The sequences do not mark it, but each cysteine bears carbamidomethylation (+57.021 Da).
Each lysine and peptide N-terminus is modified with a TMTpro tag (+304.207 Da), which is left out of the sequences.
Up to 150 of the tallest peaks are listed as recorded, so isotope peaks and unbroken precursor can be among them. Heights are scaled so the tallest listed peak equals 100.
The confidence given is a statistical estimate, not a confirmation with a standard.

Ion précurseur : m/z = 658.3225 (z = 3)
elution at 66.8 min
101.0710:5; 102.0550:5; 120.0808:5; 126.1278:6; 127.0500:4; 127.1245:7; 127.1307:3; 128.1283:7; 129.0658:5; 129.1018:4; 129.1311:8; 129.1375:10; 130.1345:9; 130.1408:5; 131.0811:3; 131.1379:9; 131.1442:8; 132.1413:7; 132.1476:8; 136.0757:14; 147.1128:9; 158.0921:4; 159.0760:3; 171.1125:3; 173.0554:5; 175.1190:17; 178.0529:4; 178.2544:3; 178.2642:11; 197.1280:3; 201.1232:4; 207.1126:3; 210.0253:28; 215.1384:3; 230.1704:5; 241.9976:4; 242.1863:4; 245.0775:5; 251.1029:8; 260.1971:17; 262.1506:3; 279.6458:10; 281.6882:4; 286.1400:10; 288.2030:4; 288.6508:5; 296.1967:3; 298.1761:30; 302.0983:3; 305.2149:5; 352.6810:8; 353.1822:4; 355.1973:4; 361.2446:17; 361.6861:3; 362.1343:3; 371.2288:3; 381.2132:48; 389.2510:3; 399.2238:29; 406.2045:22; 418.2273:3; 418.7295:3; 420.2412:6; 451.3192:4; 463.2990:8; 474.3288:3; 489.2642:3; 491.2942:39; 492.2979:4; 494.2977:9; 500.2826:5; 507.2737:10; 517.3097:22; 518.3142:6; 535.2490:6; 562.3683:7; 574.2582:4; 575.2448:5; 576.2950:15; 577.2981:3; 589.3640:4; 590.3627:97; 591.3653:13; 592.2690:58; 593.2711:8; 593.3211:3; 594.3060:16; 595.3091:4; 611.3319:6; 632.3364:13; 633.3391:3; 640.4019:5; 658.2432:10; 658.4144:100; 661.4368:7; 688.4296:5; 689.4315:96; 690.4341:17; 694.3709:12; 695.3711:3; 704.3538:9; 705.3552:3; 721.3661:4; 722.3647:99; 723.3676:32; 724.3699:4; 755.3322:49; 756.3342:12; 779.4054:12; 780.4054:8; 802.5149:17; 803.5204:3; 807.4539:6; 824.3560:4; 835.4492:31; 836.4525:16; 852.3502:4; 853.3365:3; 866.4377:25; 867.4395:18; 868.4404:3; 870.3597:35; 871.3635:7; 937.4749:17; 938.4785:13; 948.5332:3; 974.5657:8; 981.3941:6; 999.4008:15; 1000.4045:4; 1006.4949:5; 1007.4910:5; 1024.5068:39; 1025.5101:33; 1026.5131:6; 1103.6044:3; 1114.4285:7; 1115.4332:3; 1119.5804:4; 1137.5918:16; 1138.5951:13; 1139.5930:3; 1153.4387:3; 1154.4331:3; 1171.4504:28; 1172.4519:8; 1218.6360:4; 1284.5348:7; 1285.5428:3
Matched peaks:
175.12,y1 +R
262.15,y2 +S
406.20,y4 +GS
535.25,y5 +E
592.27,y6 +G
755.33,y7 +Y
870.36,y8 +N(+0.98)
999.40,y9 +E
1114.43,y10 +D
1171.45,y11 +G
1284.53,y12 +I
491.29,b1 +W
590.36,b2 +V
689.43,b3 +V
802.51,b4 +I
974.57,b6 +GD
1103.60,b7 +E
1218.64,b8 +N(+0.98)
158.09,y1-NH3
574.26,y6-H2O
575.24,y6-NH3
852.35,y8-H2O
853.34,y8-NH3
981.39,y9-H2O
1153.44,y11-H2O
463.30,a1
562.37,a2
661.44,a3
171.11,internal IG
173.06,internal GD
245.08,internal DE
286.14,internal IGD
302.10,internal GDE
102.06,imm(E)
136.08,imm(Y)
305.21,whole tag
126.13,reporter
127.12,reporter
127.13,reporter
128.13,reporter
129.13,reporter
129.14,reporter
130.13,reporter
130.14,reporter
131.14,reporter
131.14,reporter
132.14,reporter
132.15,reporter
492.30,b1 M+1
591.37,b2 M+1
593.27,y6 M+1
690.43,b3 M+1
756.33,y7 M+1
803.52,b4 M+1
871.36,y8 M+1
1000.40,y9 M+1
1115.43,y10 M+1
1154.43,y11-H2O M+1
1172.45,y11 M+1
1285.54,y12 M+1
Best hit: WVVIGDEN(+0.98)YGEGSSR
Match probability: 0.99
Molecular formula: C80[13C]7H130N20[15N]2O30 | Calculated mass: 1971.9499 Da | Error: -2.1 ppm | Share of listed intensity explained: 44% | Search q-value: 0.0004 | Neutral mass: 1971.946 Da | Order not fixed by the main ion series: G12-S13

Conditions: Organism: Mus musculus. Experimental condition: material: heart. The enzyme used for digestion was trypsin. Recorded with HCD fragmentation (instrument: Orbitrap Fusion Lumos).